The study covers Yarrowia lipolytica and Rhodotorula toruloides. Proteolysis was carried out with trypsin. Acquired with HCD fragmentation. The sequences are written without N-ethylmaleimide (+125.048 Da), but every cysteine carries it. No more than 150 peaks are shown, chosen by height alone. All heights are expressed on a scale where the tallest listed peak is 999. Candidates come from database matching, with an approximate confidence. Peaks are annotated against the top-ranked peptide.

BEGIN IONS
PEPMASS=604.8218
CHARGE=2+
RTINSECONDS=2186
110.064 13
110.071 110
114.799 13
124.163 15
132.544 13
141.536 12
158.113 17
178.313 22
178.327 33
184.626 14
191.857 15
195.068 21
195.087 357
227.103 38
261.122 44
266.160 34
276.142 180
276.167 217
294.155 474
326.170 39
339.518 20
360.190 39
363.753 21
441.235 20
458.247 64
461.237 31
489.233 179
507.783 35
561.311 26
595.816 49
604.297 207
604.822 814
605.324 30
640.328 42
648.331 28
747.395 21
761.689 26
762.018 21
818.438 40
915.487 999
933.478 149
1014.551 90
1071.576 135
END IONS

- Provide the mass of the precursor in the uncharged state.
  Neutral mass = 2 × (m/z − 1.00728) = 1207.629 Da.

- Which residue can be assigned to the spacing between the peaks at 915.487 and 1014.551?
  The observed gap, 99.064, agrees with the residue mass of valine (V), 99.068.

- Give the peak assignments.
  276.17 (y2+ +TR) | 648.33 (y6+) | 915.49 (y9+ +PGI) | 458.25 (y9++) | 1014.55 (y10+ +V) | 507.78 (y10++) | 1071.58 (y11+ +G) | 195.09 (b2+ +HG) | 294.16 (b3+ +V) | 561.31 (b6+ +PGI) | 360.19 (b8++ +TG) | 818.44 (b9+ +V) | 933.48 (b10+ +D) | 276.14 (b3-H2O+) | 266.16 (a3+) | 595.82 (precursor-H2O++) | 604.82 (precursor++) | 110.07 (immonium H) | 605.32 (precursor++ isotope)

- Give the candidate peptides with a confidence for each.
  HGVPGITGVDTR, 99%

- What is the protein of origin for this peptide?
  Carbamoyl phosphate synthase arginine-specific small chain (RHTO0S_06e07536g, A0A061AWE6, Rhodotorula toruloides), residues 153 to 164 (other genes whose proteins hold it: 2).

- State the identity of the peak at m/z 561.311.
  Ion b6+ is the peak at m/z 561.311: the first 6 residues (HGVPGI), charge 1+.